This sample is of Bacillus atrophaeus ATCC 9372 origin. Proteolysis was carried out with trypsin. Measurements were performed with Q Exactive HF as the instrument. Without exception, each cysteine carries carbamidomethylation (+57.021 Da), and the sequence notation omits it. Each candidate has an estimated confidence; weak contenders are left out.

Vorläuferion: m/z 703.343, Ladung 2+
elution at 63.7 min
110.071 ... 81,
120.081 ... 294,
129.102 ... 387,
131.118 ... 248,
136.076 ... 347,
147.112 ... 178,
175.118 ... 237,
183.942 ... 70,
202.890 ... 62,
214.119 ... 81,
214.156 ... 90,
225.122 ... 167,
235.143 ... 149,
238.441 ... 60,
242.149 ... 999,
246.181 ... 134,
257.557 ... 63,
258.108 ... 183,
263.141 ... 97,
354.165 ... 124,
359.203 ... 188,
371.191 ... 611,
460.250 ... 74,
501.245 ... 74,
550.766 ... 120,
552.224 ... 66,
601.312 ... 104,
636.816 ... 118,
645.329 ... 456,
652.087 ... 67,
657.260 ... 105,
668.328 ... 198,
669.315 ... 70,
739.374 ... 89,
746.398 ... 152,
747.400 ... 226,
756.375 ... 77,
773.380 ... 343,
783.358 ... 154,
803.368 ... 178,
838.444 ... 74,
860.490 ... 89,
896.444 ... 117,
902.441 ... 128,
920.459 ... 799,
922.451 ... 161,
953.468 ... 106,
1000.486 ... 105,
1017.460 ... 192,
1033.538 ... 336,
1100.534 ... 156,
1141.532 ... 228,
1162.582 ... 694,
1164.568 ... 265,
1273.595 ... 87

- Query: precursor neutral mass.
  Result 1404.671 Da; calc: (m/z − 1.00728) × 2.

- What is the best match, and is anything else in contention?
  AGLFDVSHM(ox)GEVK (0.99)

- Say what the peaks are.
  immonium H 110.071
immonium F 120.081
y1-H2O 129.102
y1 147.112
a3 214.156
b3 242.149
y2 246.181
y7-CH4SO 739.374
y7 803.368
y8-CH4SO 838.444
y8 902.441
y9-CH4SO 953.468
y9 1017.460
y10-CH4SO 1100.534
Likely also present: IQEIFQGQTPSR (2+), giving y1 175.118, y3 359.203, b3 371.191, y4 460.250, y6 645.329, y8 920.459, y9 1033.538, y10 1162.582